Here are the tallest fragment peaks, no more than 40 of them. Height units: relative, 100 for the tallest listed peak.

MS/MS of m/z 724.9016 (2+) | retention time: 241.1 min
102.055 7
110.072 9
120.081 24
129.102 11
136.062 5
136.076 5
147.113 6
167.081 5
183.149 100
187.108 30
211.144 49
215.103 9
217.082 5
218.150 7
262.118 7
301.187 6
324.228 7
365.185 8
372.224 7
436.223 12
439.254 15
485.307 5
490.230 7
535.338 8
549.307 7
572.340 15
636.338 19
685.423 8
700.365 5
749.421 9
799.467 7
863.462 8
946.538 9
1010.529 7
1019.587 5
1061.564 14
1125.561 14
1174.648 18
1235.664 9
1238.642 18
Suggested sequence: PILDFNISLAM(ox)AK, probability 0.99
Mods: oxidation on M11
Molecular formula: C66H109N15O19S
Calculated monoisotopic mass: 1447.7745 Da
Error: +9.8 ppm
Matched intensity: 81%
Bond coverage: 11 of 12
Organism: Homo sapiens
Neutral mass: 1447.789 Da
Marked peaks: 147.113 [y(1)], 218.150 [y(2)], 365.185 [y(3)], 436.223 [y(4)], 549.307 [y(5)], 636.338 [y(6)], 749.421 [y(7)], 863.462 [y(8)], 1010.529 [y(9)], 1125.561 [y(10)], 1238.642 [y(11)], 211.144 [b(2)], 324.228 [b(3)], 439.254 [b(4)], 700.365 [b(6)], 129.102 [y(1)-18], 301.187 [y(3)-64], 372.224 [y(4)-64], 485.307 [y(5)-64], 572.340 [y(6)-64], 685.423 [y(7)-64], 799.467 [y(8)-64], 946.538 [y(9)-64], 1061.564 [y(10)-64], 1174.648 [y(11)-64], 183.149 [a(2)], 262.118 [internal FN], 490.230 [internal LDFN], 120.081 [imm F]

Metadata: Species: Homo sapiens. Sample details: strain: HCT116; material: cells; medium: SILAC RPMI 1640 with dialysed fetal bovine serum; extract: TiO2 phosphopeptide enrichment; method: triple SILAC, Q Exactive DDA Top10 phosphoproteome. The fragmentation method was HCD.